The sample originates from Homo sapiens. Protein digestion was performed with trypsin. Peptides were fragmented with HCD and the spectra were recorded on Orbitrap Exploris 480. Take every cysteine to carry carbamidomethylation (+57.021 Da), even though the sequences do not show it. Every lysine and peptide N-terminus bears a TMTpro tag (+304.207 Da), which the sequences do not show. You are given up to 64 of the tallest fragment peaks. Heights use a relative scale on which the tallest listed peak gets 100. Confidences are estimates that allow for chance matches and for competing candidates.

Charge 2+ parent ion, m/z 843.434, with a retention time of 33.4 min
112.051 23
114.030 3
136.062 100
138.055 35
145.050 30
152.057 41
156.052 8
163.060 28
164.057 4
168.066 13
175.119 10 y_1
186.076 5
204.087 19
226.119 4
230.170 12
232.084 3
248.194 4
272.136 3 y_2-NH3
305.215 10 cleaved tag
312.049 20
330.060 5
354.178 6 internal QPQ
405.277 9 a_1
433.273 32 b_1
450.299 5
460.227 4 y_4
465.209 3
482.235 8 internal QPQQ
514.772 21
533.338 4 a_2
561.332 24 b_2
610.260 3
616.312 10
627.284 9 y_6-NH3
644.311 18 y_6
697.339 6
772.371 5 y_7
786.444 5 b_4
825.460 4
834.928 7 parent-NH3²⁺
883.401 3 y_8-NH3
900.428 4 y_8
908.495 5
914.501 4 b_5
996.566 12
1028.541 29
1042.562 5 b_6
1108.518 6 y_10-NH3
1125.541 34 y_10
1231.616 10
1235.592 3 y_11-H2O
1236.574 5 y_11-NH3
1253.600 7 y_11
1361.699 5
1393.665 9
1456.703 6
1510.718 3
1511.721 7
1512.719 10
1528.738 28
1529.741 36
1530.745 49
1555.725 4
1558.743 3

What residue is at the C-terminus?
Arginine, R.

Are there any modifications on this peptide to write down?
No, there is none to report.

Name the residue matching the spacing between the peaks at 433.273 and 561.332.
The two peaks differ by 128.059; this matches glutamine (Q), residue mass 128.059.

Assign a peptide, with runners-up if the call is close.
QQPQQQPSGNNR, firm